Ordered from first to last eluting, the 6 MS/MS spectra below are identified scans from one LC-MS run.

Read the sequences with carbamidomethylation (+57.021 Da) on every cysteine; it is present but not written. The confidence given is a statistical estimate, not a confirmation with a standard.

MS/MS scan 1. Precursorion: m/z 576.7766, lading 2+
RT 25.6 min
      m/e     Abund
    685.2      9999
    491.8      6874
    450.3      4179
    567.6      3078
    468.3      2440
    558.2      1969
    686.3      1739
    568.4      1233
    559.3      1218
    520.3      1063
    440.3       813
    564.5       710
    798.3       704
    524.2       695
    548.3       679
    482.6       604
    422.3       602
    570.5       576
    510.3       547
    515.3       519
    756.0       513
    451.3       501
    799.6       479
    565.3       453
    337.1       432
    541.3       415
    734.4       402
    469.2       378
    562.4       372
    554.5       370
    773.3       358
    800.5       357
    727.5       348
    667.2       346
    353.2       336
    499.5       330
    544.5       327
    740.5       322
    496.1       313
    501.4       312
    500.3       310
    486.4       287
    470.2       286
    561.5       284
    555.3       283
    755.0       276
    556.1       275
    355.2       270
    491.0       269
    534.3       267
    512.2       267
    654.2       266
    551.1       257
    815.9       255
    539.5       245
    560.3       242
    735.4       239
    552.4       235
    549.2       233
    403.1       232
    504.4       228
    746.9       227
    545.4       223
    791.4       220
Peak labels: 403.1: y3 +HSC; 685.2: y6 +PNA; 798.3: y7 +I; 491.8: y9^2+ +PS; 520.3: y10^2+ +G; 355.2: b4; 468.3: b5 +I; 667.2: y6-H2O; 337.1: b4-H2O; 450.3: b5-H2O; 440.3: a5; 567.6: precursor-H2O^2+; 451.3: b5-H2O 13C; 469.2: b5 13C; 686.3: y6 13C
Putative peptide: LGPSIPNAHSC (confidence 99%)

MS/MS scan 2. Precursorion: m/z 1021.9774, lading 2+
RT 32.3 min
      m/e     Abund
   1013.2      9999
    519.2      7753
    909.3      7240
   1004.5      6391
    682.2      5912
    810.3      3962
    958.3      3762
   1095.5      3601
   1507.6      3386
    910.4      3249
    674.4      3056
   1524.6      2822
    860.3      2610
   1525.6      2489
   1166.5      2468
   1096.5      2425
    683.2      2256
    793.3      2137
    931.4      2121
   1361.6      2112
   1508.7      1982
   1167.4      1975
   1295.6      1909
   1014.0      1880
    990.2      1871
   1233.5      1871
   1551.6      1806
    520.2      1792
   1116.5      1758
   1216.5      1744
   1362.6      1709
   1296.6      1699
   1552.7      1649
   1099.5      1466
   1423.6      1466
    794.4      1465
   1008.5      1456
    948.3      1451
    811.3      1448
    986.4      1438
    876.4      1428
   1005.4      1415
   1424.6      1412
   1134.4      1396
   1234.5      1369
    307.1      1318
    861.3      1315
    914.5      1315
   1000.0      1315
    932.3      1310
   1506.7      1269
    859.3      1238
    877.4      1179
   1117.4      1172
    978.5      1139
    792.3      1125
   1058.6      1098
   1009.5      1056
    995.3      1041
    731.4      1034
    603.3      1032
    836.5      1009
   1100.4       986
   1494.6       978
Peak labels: 307.1: y2 +CK; 519.2: y4 +PD; 682.2: y5 +Y; 810.3: y6 +Q; 909.3: y7 +V; 1008.5: y8 +V; 1095.5: y9 +S; 1166.5: y10 +A; 1295.6: y11 +E; 1423.6: y12 +Q; 1551.6: y13 +Q; 978.5: y17^2+; 948.3: b9; 1134.4: b11 +SV; 1233.5: b12 +V; 1361.6: b13 +Q; 1524.6: b14 +Y; 792.3: y6-H2O; 793.3: y6-NH3; 603.3: b6-NH3; 859.3: b8-H2O; 860.3: b8-NH3; 931.4: b9-NH3; 1116.5: b11-H2O; 1216.5: b12-NH3; 1506.7: b14-H2O; 1013.2: precursor-H2O^2+; 520.2: y4 13C; 683.2: y5 13C; 811.3: y6 13C; 861.3: b8-NH3 13C; 910.4: y7 13C; 932.3: b9-NH3 13C; 1009.5: y8 13C; 1096.5: y9 13C; 1167.4: y10 13C; 1234.5: b12 13C; 1296.6: y11 13C; 1362.6: b13 13C; 1424.6: y12 13C; 1525.6: b14 13C; 1552.7: y13 13C
Putative peptide: SLYGAQQEASVVQYPDCK (confidence 99%)

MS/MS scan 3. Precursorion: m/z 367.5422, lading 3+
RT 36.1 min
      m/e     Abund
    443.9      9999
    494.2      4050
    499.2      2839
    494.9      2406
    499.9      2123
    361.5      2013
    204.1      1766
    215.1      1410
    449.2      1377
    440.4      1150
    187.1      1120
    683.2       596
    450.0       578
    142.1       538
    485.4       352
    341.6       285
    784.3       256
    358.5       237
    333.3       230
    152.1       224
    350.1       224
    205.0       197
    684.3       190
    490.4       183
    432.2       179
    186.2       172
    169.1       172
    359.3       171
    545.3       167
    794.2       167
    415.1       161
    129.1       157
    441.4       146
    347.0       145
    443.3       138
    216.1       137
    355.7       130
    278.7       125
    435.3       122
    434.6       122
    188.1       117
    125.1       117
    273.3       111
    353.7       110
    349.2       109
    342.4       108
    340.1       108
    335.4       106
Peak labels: 204.1: y2 +GK; 341.6: y6^2+; 443.9: y8^2+ +GF; 494.2: y9^2+ +T; 215.1: b2 +LT; 449.2: b8^2+; 485.4: y9-H2O^2+; 440.4: b8-H2O^2+; 187.1: a2 or y2-NH3; 361.5: precursor-H2O^3+
Putative peptide: LTGFHLLDGK (confidence 99%)

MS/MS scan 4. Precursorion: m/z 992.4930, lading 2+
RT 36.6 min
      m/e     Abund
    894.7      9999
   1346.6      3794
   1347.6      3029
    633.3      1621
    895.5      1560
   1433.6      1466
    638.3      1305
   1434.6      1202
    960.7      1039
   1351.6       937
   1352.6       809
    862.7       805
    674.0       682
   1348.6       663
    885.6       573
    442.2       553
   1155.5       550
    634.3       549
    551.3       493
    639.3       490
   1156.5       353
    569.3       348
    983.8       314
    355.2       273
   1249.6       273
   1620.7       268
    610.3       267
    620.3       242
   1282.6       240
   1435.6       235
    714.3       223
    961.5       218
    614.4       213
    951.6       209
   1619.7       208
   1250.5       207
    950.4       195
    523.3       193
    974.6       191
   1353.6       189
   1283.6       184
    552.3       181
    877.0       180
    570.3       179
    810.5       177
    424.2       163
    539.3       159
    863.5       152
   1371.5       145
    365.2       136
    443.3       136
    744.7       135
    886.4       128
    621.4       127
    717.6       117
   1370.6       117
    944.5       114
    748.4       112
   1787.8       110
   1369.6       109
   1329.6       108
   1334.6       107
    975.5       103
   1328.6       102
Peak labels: 633.3: y5; 748.4: y6 +D; 950.4: y8 +TT; 1249.6: y11 +PTT; 1346.6: y12 +P; 674.0: y12^2+; 1433.6: y13 +S; 1619.7: y14 +W; 894.7: y16^2+ +PA; 365.2: b4; 551.3: b5 +W; 638.3: b6 +S; 1351.6: b13; 1328.6: y12-H2O; 620.3: b6-H2O; 610.3: a6; 552.3: b5 13C; 621.4: b6-H2O 13C; 634.3: y5 13C; 639.3: b6 13C; 1250.5: y11 13C; 1347.6: y12 13C; 1352.6: b13 13C; 1434.6: y13 13C
Putative peptide: PVPAWSPPTTTTDPM(ox)LEK (confidence 90%)

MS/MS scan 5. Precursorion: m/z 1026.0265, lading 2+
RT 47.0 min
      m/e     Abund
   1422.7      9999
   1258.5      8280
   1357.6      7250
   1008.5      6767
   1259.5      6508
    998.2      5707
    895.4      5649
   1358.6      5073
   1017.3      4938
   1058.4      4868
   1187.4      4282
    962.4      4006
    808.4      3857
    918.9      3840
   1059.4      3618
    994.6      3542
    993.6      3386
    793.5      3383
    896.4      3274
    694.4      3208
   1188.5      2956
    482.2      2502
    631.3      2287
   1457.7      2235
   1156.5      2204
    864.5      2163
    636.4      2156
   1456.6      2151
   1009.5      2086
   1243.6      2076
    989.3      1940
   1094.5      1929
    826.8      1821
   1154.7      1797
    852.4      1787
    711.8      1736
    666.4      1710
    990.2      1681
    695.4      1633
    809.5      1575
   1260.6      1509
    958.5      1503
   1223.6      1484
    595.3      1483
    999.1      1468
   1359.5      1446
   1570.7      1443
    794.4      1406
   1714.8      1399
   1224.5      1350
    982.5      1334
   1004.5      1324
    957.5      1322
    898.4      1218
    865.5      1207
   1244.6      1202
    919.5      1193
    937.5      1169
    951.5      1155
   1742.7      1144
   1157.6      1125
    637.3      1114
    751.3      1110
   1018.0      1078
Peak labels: 636.4: y5; 751.3: y6 +D; 808.4: y7 +G; 895.4: y8 +S; 1058.4: y9 +Y; 1187.4: y10 +E; 1258.5: y11 +A; 1357.6: y12 +V; 1456.6: y13 +V; 482.2: b5; 595.3: b6 +L; 694.4: b7 +V; 793.5: b8 +V; 864.5: b9 +A; 993.6: b10 +E; 1156.5: b11 +Y; 1243.6: b12 +S; 666.4: a7; 1017.3: precursor-H2O^2+; 637.3: y5 13C; 695.4: b7 13C; 794.4: b8 13C; 809.5: y7 13C; 865.5: b9 13C; 896.4: y8 13C; 1059.4: y9 13C; 1157.6: b11 13C; 1188.5: y10 13C; 1244.6: b12 13C; 1259.5: y11 13C; 1358.6: y12 13C; 1457.7: y13 13C
Putative peptide: PLVGDLVVAEYSGDNAIYR (confidence 99%)

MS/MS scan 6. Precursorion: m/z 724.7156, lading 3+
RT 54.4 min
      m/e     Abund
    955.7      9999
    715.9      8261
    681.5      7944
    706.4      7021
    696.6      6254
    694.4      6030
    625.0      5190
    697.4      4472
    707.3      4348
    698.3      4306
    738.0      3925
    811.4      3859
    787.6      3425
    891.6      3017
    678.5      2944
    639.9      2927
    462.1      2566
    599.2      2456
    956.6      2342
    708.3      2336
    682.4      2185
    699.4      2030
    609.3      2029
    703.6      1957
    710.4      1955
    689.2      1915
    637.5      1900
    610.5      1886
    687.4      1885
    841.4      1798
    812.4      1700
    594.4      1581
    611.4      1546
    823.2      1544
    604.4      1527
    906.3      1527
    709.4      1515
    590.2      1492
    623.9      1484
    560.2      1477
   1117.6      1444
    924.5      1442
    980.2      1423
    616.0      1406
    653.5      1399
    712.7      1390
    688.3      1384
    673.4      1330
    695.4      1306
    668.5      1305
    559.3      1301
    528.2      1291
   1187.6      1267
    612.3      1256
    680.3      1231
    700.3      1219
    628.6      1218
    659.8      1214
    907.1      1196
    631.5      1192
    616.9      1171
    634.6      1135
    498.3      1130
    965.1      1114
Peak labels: 528.2: y4; 599.2: y5 +A; 811.4: y7 +LV; 924.5: y8 +L; 906.3: y15^2+; 625.0: b10^2+; 681.5: b11^2+ +L; 738.0: b12^2+ +L; 787.6: b13^2+ +V; 823.2: b14^2+ +A; 891.6: b15^2+ +H; 955.7: b16^2+ +Q; 604.4: b5 or y15^3+; 812.4: y7 13C
Putative peptide: DVM(ox)LENFRNLLLVAHQPF (confidence 99%)

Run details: Experimental condition: run type: standard; material: synthetic tryptic peptide pool. The peptide ions were fragmented by CID; the mass spectrometer was Orbitrap Fusion ETD. MS2 resolution: low (0.5 m/z tolerance). The peptides are synthetic standards.